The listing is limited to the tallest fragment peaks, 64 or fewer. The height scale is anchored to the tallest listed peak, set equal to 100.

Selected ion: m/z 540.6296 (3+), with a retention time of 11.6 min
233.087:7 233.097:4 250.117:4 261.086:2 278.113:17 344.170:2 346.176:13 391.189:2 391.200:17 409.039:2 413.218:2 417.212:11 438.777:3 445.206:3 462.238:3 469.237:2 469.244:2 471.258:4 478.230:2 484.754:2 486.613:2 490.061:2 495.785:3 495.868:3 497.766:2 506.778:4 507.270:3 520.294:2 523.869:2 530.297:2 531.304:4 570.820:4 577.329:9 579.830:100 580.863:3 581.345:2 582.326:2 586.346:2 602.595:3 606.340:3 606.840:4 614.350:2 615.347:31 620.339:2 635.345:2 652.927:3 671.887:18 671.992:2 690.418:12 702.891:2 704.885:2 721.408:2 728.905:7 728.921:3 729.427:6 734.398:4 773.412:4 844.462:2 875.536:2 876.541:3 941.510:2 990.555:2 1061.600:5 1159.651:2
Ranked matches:
1. YNLAPADGKLSGSKAK: almost certain, 99%
Elemental formula: C71H118N20O23
Monoisotopic mass: 1618.8679 Da
Error: -0.6 ppm
Explained intensity: 67%
Backbone bonds with an ion: 9 of 15
Source protein: EH domain-containing protein 2 (Ehd2, Q8BH64)
Location: 458-473
Neutral mass: 1618.867 Da
Residues the ladder does not order: G8-K9, S11-K16
Peak annotations: a2 (250.117), b2-NH3 (261.086), b2 (278.113), b3 (391.200), b4-NH3 (445.206), b4 (462.238), internal-PADGK (469.244), y10²⁺ (495.785), y11²⁺ (531.304), y12-H2O²⁺ (570.820), y6 (577.329), y12²⁺ (579.830), internal-PADGKL (582.326), y13-H2O²⁺ (606.340), y13-NH3²⁺ (606.840), y13²⁺ (615.347), y14²⁺ (671.887), y7 (690.418), y15²⁺ (728.905), y9 (875.536), y9 13C (876.541), y10 (990.555), y11 (1061.600)

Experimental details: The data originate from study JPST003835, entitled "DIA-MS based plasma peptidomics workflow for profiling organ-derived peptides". In terms of species, the sample is from Mus musculus. The study builds a DIA-MS peptidomics workflow for mouse plasma, using organ-derived peptides to make empirical spectral libraries. Peptide extracts from plasma and eleven organs were acquired by DDA and DIA, used to build libraries, and then applied to plasma DIA data. Experimental condition: material: muscle; extract: endogenous peptide extract. Protease digestion: not performed. Recorded on timsTOF HT.